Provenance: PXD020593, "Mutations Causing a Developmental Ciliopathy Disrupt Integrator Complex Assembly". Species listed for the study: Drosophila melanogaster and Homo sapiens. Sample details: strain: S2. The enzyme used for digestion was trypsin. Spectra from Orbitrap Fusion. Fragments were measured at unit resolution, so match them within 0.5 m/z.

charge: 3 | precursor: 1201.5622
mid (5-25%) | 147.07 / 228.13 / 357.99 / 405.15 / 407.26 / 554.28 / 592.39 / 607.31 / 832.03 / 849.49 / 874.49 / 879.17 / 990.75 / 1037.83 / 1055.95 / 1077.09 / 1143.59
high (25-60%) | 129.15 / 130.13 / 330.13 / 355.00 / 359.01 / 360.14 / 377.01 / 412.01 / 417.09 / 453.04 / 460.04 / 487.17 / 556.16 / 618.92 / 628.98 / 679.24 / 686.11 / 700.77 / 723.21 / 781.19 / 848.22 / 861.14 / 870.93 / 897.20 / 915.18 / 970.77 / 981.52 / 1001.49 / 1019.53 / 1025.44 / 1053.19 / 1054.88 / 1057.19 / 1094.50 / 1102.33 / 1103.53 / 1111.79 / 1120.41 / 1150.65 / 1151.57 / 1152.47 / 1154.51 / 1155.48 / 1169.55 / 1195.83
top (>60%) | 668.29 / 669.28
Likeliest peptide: KLNNTDSSLEGSGLNDSMDLEDLEEDLPSHTVK
Certainty: strong, 90%
Modified residues: none | Molecular formula: C148H240N40O62S | Matched intensity: 24% | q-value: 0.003 | Residues whose order the peaks leave open: K1-D6, G11-G13, L14-L23, E25-D26, P28-V32
Annotated peaks: 147.07 = y1+, 228.13 = y2-H2O+, 453.04 = b4-NH3+, 487.17 = b9++, 668.29 = y6+, 686.11 = b6+, 781.19 = y7+, 915.18 = y25+++, 1025.44 = y9+, 1037.83 = b20-NH3++ or b20-H2O++, 1102.33 = b10+, 1150.65 = y20++, 1154.51 = y10+